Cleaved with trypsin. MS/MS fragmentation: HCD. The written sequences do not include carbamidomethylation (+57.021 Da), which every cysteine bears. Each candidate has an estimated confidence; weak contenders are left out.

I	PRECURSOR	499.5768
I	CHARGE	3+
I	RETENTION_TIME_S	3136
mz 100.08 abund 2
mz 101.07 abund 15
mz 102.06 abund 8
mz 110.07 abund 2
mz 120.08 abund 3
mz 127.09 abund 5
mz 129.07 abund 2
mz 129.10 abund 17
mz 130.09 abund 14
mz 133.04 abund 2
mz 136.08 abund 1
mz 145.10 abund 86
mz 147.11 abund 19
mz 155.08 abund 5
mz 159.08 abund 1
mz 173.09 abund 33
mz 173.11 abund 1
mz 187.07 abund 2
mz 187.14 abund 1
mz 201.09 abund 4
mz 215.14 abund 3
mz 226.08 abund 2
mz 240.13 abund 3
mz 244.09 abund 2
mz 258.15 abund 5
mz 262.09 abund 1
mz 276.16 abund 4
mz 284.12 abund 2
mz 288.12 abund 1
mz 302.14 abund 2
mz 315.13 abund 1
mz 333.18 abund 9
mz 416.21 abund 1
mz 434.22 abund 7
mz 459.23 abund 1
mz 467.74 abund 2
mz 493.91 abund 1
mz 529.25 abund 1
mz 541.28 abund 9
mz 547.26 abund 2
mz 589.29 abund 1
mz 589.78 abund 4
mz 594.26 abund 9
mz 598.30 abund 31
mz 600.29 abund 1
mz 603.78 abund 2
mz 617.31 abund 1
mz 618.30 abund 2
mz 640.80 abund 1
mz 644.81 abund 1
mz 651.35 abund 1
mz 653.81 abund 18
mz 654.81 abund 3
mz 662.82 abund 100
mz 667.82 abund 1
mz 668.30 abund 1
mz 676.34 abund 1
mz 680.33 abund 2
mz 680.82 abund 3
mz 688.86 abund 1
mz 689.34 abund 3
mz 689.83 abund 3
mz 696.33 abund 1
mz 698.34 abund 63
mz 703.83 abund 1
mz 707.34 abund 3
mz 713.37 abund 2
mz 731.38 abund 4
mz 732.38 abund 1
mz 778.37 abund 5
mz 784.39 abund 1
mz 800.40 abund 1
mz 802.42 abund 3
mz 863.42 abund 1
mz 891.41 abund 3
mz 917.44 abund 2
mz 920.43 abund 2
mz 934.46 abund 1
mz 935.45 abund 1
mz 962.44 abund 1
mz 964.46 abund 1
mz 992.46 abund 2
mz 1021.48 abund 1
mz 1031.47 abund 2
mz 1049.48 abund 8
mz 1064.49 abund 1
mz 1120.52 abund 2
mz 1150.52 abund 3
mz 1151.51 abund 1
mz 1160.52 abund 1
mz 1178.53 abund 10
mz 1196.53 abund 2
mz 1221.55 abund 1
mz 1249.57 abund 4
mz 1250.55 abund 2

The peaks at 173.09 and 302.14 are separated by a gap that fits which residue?
Gap 129.05: glutamate (E), residue mass 129.04.

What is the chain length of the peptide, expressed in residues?
Its length is 13 residues.

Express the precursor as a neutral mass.
Computed: 1495.709 Da. Method: (m/z − 1.00728) × 3.

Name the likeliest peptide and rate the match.
TAENFRALCTGEK
Est. probability: 99%

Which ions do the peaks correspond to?
102.06 Imm-E | 120.08 Imm-F | 129.10 y1-H2O | 130.09 y1-NH3 | 133.04 Imm-C(cam) | 145.10 a2 | 147.11 y1 | 155.08 b2-H2O | 159.08 internal-TG | 173.09 b2 | 187.07 internal-GE | 201.09 internal-AE | 226.08 internal-EN-H2O | 244.09 internal-EN | 258.15 y2-H2O | 262.09 internal-CT | 276.16 y2 | 284.12 b3-H2O | 288.12 internal-TGE | 302.14 b3 | 315.13 internal-AEN | 333.18 y3 | 416.21 y4-H2O | 434.22 y4 | 459.23 y8-NH3 2+ | 467.74 y8 2+ | 541.28 y9 2+ | 547.26 internal-ENFR | 589.29 y10-H2O 2+ | 589.78 y10-NH3 2+ | 594.26 y5 | 598.30 y10 2+ | 653.81 y11-H2O 2+ | 662.82 y11 2+ | 689.34 y6-H2O | 689.83 y12-NH3 2+ | 698.34 y12 2+ | 707.34 y6 | 778.37 y7 | 917.44 y8-NH3

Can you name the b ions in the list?
b2 and b3.

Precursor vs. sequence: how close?
Error in ppm: -0.2 (calculated m/z 499.5769).

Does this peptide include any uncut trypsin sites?
The sequence shows 1: after R6.